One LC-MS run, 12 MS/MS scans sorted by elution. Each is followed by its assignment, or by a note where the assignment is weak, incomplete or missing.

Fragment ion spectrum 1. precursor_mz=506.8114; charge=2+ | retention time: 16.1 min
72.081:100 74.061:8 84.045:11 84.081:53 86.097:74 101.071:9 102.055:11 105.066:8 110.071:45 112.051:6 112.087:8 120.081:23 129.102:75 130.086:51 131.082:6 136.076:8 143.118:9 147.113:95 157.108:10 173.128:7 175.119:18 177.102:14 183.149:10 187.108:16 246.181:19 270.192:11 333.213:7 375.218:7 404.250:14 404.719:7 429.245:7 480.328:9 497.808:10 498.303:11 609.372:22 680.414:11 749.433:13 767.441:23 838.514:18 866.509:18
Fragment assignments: 147.113 [y1 +K]; 246.181 [y2 +V]; 333.213 [y3 +S]; 404.250 [y4 +A]; 270.192 [b2 +RI]; 480.328 [b4 +PI]; 609.372 [b5 +E]; 680.414 [b6 +A]; 767.441 [b7 +S]; 866.509 [b8 +V]; 129.102 [y1-18]; 130.086 [y1-17]; 749.433 [b7-18]; 375.218 [b7-18^2+]; 838.514 [a8]; 497.808 [prec-18^2+]; 498.303 [prec-17^2+]; 187.108 [int(SV)]; 72.081 [imm V]; 84.045 [imm E-18]; 84.081 [imm K-17]; 86.097 [imm L/I]; 102.055 [imm E]; 112.087 [imm R-17]
Best hit: RIPIEASVK
Assignment confidence: very strong
Other candidates: -
Molecular formula: C45H81N13O13
Mass error: +0.6 ppm
Matched intensity: 78%
Order taken from the database: R1-I2, P3-I4

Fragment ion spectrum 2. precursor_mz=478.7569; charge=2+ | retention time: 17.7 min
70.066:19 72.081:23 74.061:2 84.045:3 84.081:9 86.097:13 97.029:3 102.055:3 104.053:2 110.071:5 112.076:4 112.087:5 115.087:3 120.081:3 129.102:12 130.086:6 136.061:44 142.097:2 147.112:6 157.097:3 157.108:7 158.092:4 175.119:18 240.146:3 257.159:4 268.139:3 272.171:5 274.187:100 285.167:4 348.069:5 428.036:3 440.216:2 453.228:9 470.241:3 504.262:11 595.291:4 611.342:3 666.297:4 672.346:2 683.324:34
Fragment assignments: 175.119 [y1 +R]; 274.187 [y2 +V]; 672.346 [y5 +PWD]; 285.167 [b2 +RQ]; 683.324 [b5 +PWD]; 157.108 [y1-18]; 158.092 [y1-17]; 257.159 [y2-17]; 268.139 [b2-17]; 666.297 [b5-17]; 470.241 [prec-17^2+]; 70.066 [imm P]; 72.081 [imm V]; 84.045 [imm Q-17]; 112.087 [imm R-17]
Best hit: RQPWDVR
Assignment confidence: moderate
Other candidates: -

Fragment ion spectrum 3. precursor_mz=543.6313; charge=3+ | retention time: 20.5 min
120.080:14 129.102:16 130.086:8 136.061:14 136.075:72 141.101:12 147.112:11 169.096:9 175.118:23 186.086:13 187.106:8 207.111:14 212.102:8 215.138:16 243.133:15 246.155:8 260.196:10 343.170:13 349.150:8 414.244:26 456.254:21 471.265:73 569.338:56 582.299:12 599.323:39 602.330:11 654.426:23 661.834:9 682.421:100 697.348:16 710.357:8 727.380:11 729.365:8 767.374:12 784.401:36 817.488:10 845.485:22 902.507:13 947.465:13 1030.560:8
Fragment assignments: 175.118 [y1 +R]; 246.155 [y2 +A]; 414.244 [y4 +PA]; 471.265 [y5 +G]; 599.323 [y6 +Q]; 727.380 [y7 +Q]; 784.401 [y8 +G]; 947.465 [y9 +Y]; 343.170 [b3 +RAD]; 456.254 [b4 +I]; 569.338 [b5 +L]; 682.421 [b6 +L]; 845.485 [b7 +Y]; 902.507 [b8 +G]; 1030.560 [b9 +Q]; 582.299 [y6-17]; 710.357 [y7-17]; 767.374 [y8-17]; 654.426 [a6]; 817.488 [a7]; 141.101 [int(PA-28)]; 169.096 [int(PA)]; 186.086 [int(GQ)]; 349.150 [int(YGQ)]; 136.075 [imm Y]
Best hit: RADILLYGQQGPAAR
Assignment confidence: very strong
Other candidates: -
Molecular formula: C71H117N23O21
Mass error: -4.5 ppm
Matched intensity: 78%
Order taken from the database: R1-D3, P12-A13

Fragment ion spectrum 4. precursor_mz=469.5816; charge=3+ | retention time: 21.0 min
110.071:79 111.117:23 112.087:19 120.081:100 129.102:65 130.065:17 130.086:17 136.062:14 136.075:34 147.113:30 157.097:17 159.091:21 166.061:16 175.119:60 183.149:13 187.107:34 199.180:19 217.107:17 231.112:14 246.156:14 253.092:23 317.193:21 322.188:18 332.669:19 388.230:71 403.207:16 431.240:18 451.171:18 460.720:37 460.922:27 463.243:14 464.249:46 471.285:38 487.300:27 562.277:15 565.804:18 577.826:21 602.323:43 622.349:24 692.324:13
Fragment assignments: 175.119 [y1 +R]; 246.156 [y2 +A]; 317.193 [y3 +A]; 388.230 [y4 +A]; 487.300 [y5 +V]; 602.323 [y6 +D]; 577.826 [y10^2+]; 431.240 [y11^3+ +H]; 253.092 [b2 +DH]; 692.324 [b5 +RPW]; 403.207 [b6^2+ +L]; 460.720 [b7^2+ +D]; 110.071 [imm H]; 112.087 [imm R-17]; 159.091 [imm W]
Best hit: DHRPWLDVAAAR
Assignment confidence: very strong
Other candidates: -
Molecular formula: C62H95N21O17
Mass error: +1.1 ppm
Matched intensity: 42%
Order taken from the database: R3-W5

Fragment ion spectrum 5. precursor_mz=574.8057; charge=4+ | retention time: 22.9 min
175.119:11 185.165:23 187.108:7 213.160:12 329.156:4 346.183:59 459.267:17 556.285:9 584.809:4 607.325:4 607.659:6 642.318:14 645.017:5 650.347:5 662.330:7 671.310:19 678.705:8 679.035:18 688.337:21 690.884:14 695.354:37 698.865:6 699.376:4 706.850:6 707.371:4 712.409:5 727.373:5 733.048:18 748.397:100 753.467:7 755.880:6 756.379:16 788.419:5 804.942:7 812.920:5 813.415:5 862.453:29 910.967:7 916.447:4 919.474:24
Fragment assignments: 175.119 [y1 +R]; 346.183 [y3 +GN]; 459.267 [y4 +L]; 688.337 [y6 +DN]; 916.447 [y8 +DI]; 662.330 [y18^3+]; 695.354 [y19^3+ +V]; 733.048 [y20^3+ +L]; 213.160 [b2 +VL]; 753.467 [b7]; 690.884 [b13^2+]; 748.397 [b14^2+ +D]; 804.942 [b15^2+ +I]; 862.453 [b16^2+ +D]; 919.474 [b17^2+ +N]; 329.156 [y3-17]; 556.285 [y5-17]; 671.310 [y6-17]; 910.967 [b17-17^2+]; 185.165 [a2]
Best hit: VLVGLRDGRGEIDDIDNLGNR
Assignment confidence: very strong
Other candidates: -
Molecular formula: C95H162N32O34
Mass error: +0.2 ppm
Matched intensity: 76%
Order taken from the database: G4-D7, G8-D13, G19-N20

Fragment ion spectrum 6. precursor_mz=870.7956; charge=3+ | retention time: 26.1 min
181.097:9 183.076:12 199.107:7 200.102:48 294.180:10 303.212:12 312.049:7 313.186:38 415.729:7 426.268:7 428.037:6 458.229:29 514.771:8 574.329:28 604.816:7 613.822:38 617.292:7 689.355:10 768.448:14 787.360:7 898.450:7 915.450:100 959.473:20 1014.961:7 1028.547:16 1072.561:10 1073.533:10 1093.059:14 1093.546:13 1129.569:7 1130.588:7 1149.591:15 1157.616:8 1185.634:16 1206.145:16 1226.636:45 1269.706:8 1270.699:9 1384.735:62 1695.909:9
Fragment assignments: 303.212 [y2 +RK]; 574.329 [y5 +GVD]; 689.355 [y6 +D]; 915.450 [y8 +PE]; 458.229 [y8^2+]; 514.771 [y9^2+ +L]; 1129.569 [y10 +T]; 1226.636 [y11 +P]; 613.822 [y11^2+]; 1093.059 [y18^2+]; 1149.591 [y19^2+ +I]; 1206.145 [y20^2+ +L]; 200.102 [b2 +AQ]; 313.186 [b3 +L]; 426.268 [b4 +I]; 768.448 [b6 +WR]; 1269.706 [b10]; 1384.735 [b11 +D]; 1695.909 [b14 +PTL]; 604.816 [y11-18^2+]; 183.076 [b2-17]; 181.097 [int(PT-18)]; 199.107 [int(PT)]; 617.292 [int(PYQLD)]; 1270.699 [b10 isotope]
Best hit: AQLIWRPYQLDPTLPEDGVDRK
Assignment confidence: very strong
Other candidates: -
Molecular formula: C118H184N32O35
Mass error: +1.8 ppm
Matched intensity: 79%
Order taken from the database: A1-Q2, W5-R6, P7-L10, P15-E16, G18-D20, R21-K22

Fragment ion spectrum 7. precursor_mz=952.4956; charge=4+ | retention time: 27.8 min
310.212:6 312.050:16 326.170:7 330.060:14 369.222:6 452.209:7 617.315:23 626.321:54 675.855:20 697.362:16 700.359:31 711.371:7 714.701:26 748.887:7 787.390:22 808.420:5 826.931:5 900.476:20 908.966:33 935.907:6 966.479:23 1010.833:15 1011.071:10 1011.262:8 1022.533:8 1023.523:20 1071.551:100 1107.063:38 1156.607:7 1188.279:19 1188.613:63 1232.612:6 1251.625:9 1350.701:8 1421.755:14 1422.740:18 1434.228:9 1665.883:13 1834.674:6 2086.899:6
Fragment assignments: 700.359 [y6]; 787.390 [y7 +S]; 900.476 [y8 +L]; 808.420 [y14^2+]; 908.966 [y17^2+ +GSG]; 966.479 [y18^2+ +D]; 1071.551 [y20^2+ +PL]; 714.701 [y20^3+]; 1107.063 [y21^2+ +A]; 1156.607 [y22^2+ +V]; 1188.279 [y33^3+]; 310.212 [int(PLV)]; 326.170 [int(PEV)]; 697.362 [int(PLVYSH)]; 1188.613 [y33^3+ isotope]
Best hit: MIPLVYSHPEVTQVAPLDGSGGRFQNILSPEQQAK
Assignment confidence: strong
Other candidates: -
Molecular formula: C169H268N46O52S
Mass error: +1.9 ppm
Matched intensity: 57%
Order taken from the database: M1-I2, P3-Q13, P16-L17, G19-G21, G22-I27, P30-K35

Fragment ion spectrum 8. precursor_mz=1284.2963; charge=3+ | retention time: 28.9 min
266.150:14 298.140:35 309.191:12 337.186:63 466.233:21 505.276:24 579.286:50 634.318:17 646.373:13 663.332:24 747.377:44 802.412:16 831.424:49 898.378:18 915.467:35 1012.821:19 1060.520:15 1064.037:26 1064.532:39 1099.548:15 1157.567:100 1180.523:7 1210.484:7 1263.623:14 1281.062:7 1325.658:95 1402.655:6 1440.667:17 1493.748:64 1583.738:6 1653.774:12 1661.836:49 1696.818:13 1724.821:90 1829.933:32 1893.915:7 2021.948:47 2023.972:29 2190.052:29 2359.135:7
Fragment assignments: 646.373 [y6]; 1060.520 [y10]; 1157.567 [y11 +P]; 579.286 [y11^2+]; 1493.748 [y15]; 747.377 [y15^2+]; 1661.836 [y17 +PA]; 831.424 [y17^2+]; 1829.933 [y19 +PA]; 915.467 [y19^2+]; 1064.037 [y22^2+ +PAE]; 1099.548 [b9]; 1325.658 [b11 +PE]; 663.332 [b11^2+]; 1440.667 [b12 +D]; 1653.774 [b15 +AAA]; 1724.821 [b16 +A]; 2021.948 [b19 +PAE]; 2190.052 [b21 +PA]; 1263.623 [b25^2+]; 1696.818 [a16]; 266.150 [int(PAP)]; 298.140 [int(PAE)]; 337.186 [int(PAPA)]; 466.233 [int(PAEPA)]; 505.276 [int(PAPAPA)]; 1064.532 [y22^2+ isotope]
Best hit: MFSPFAYVRPEDAAAAPAEPAPAPAPAPPSDDSLADLK
Assignment confidence: strong
Other candidates: -
Molecular formula: C174H260N42O55S
Mass error: +2.9 ppm
Matched intensity: 87%
Order taken from the database: M1-R9, P10-E11, P17-E19, P20-A21, P22-A23, P24-A25, P26-A27, P29-D32, S33-K38

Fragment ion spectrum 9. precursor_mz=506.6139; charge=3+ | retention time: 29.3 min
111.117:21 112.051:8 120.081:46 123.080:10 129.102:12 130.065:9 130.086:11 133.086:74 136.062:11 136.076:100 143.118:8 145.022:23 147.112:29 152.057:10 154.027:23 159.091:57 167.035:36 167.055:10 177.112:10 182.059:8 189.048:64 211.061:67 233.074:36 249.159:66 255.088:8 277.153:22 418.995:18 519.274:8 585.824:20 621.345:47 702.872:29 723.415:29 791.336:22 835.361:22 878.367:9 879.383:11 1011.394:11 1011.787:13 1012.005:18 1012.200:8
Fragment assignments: 147.112 [y1 +K]; 519.274 [y3 +WW]; 585.824 [y9^2+]; 621.345 [y10^2+ +A]; 702.872 [y11^2+ +Y]; 277.153 [b2 +LY]; 129.102 [y1-18]; 130.086 [y1-17]; 249.159 [a2]; 136.076 [imm Y]; 159.091 [imm W]
Best hit: LYALGIRPDWWK
Assignment confidence: strong
Other candidates: -
Molecular formula: C75H108N18O16
Mass error: +0.5 ppm
Matched intensity: 38%
Order taken from the database: L4-D9

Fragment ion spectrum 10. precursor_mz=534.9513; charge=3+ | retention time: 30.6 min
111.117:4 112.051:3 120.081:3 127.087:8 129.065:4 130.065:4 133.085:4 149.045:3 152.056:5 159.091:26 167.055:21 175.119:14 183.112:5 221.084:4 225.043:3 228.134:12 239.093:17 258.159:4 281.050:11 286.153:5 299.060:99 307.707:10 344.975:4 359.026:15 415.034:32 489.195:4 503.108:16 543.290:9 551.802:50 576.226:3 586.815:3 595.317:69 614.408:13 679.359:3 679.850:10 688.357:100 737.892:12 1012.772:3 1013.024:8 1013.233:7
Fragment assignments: 175.119 [y1 +R]; 614.408 [y5]; 307.707 [y5^2+]; 551.802 [y9^2+]; 595.317 [y10^2+ +S]; 688.357 [y11^2+ +W]; 737.892 [y12^2+ +V]; 129.065 [b2 +GA]; 228.134 [b3 +V]; 543.290 [y9-17^2+]; 679.850 [y11-17^2+]; 258.159 [int(VW-28)]; 286.153 [int(VW)]; 489.195 [int(PFED)]; 120.081 [imm F]; 159.091 [imm W]
Best hit: GAVWSPFEDILGRR
Assignment confidence: strong
Other candidates: -
Molecular formula: C73H111N21O20
Mass error: +0.4 ppm
Matched intensity: 55%
Order taken from the database: G1-A2, P6-D9, I10-R13

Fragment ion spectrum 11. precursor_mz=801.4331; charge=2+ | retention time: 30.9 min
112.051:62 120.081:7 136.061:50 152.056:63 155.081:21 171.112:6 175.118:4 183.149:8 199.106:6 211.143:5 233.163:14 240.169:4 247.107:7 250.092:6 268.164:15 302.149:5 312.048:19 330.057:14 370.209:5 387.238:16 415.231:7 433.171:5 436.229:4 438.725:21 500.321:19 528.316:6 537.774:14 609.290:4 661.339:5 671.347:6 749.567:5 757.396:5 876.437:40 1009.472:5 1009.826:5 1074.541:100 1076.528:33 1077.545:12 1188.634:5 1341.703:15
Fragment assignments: 175.118 [y1 +R]; 609.290 [y5]; 876.437 [y8 +PAV]; 438.725 [y8^2+]; 1074.541 [y10 +PT]; 537.774 [y10^2+]; 1341.703 [y13 +GPL]; 671.347 [y13^2+]; 415.231 [b4]; 528.316 [b5 +L]; 233.163 [a2]; 387.238 [a4]; 500.321 [a5]; 268.164 [int(GPL)]; 302.149 [int(FGP)]; 120.081 [imm F]
Best hit: LFGPLPTPAVAMMTR
Assignment confidence: strong
Other candidates: -
Molecular formula: C73H120N18O18S2
Mass error: +2.9 ppm
Matched intensity: 45%
Order taken from the database: L1-F2, G3-P4, P6-T7, P8-V10, A11-T14

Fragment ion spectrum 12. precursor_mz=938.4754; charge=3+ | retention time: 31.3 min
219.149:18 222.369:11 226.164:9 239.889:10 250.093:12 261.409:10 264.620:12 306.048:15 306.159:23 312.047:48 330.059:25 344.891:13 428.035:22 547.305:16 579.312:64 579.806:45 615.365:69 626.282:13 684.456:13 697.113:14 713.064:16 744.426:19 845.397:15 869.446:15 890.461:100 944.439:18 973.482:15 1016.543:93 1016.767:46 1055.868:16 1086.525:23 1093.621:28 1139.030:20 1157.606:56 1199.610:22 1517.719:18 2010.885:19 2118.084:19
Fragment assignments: 306.159 [y2 +MR]; 615.365 [y5 +PLV]; 890.461 [y7 +M(+15.99)Q]; 1157.606 [y10 +PAV]; 579.312 [y10^2+]; 1086.525 [b11]; 1199.610 [b12 +L]; 1093.621 [y10-64]
Best hit: ALADSGDLTLELVGADDPAVM(+15.99)QPLVMR
Assignment confidence: weak
Other candidates: -

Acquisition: The sample under study is from Caulobacter vibrioides NA1000. Proteolysis was carried out with trypsin. Spectra were acquired by HCD fragmentation; the instrument was Q Exactive.